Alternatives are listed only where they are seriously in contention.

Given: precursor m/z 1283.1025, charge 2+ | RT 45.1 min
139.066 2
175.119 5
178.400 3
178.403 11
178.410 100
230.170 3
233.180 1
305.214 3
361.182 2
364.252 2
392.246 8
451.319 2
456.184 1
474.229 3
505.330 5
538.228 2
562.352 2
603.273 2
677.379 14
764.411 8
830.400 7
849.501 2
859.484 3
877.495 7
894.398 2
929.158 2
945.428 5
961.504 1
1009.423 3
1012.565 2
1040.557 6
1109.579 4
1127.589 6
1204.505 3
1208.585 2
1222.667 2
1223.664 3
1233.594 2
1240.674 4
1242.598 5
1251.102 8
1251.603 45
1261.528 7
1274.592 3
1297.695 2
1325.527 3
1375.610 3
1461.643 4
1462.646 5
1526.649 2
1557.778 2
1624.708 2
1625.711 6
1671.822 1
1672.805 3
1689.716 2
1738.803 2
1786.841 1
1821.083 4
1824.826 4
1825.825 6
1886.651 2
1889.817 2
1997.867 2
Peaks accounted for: 175.119 y1 +R, 538.228 y4 +SM[+15.9949]E, 894.398 y7 +NIE, 1009.423 y8 +D, 1325.527 y12, 392.246 b1 +[+304.2071]-S, 505.330 b2 +L, 562.352 b3 +G, 677.379 b4 +D, 764.411 b5 +S, 877.495 b6 +I, 1040.557 b7 +Y, 1127.589 b8 +S, 1240.674 b9 +I, 1297.695 b10 +G, 474.229 y4-CH4SO, 603.273 y5-CH4SO, 830.400 y7-CH4SO, 945.428 y8-CH4SO, 1204.505 y11-CH4SO, 1261.528 y12-CH4SO, 1461.643 y14-CH4SO, 1624.708 y15-CH4SO, 1824.826 y17-CH4SO, 859.484 b6-H2O, 1109.579 b8-H2O, 1222.667 b9-H2O, 364.252 a1, 849.501 a6, 1012.565 a7, 1251.102 parent-CH4SO^2, 1274.592 parent-NH3^2, 305.214 intact tag, 1462.646 y14-CH4SO isotope, 1825.825 y17-CH4SO isotope
Likeliest peptide: [+304.2071]-SLGDSIYSIGGSDDNIESM[+15.9949]ER
Est. probability: 0.99
Modified residues: a TMTpro tag on the N-terminus and oxidation on M19
Theoretical neutral mass: 2564.1873 Da
Precursor error: +1.2 ppm
Intensity explained: 41%
Cleavages seen: 14 of 20
Species: Homo sapiens
Order not shown by the fragments: G11-D13, N15-E17, S18-E20

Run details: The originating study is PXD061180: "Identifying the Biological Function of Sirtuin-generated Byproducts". The sample analysed here came from Homo sapiens. Recorded for this sample: strain: HCT116; material: cell lysate; extract: soluble fraction after 48-58 °C heat gradient; multiplexed treatments: water control, O-acetyl-ADP-ribose, ADP-ribose, nicotinamide, NAD, AMP (1 mM each). The proteins were cleaved with trypsin. Precursors were fragmented using HCD; instrument: Orbitrap Fusion Lumos.